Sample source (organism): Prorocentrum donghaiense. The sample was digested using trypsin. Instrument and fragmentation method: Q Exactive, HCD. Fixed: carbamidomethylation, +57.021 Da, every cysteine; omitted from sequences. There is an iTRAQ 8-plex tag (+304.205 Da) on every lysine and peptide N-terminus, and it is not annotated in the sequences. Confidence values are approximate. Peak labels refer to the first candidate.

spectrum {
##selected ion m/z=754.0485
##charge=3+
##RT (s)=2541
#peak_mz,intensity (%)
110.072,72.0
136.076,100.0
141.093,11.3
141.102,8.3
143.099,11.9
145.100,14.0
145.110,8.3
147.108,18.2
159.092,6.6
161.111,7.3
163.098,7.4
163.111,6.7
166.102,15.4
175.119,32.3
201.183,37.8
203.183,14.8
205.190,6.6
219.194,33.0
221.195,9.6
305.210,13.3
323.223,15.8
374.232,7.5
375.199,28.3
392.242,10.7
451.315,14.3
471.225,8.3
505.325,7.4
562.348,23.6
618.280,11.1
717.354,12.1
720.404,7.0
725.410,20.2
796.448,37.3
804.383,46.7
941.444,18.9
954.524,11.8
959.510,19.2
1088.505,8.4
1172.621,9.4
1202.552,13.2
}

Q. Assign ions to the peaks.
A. immonium H (110.07) | immonium Y (136.08) | y1 (175.12) | tag ion (305.21) | y3 (375.20) | b1 (392.24) | y8^2 (471.23) | b2 (505.33) | b3 (562.35) | y5 (618.28) | y6 (717.35) | b4 (725.41) | b5 (796.45) | y7 (804.38) | y8 (941.44) | b6 (959.51) | y9 (1088.51) | b8 (1172.62) | y10 (1202.55)

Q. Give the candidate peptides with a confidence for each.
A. SLGYAYVNFHSVQDAER
Match confidence: 99%
Close rivals: -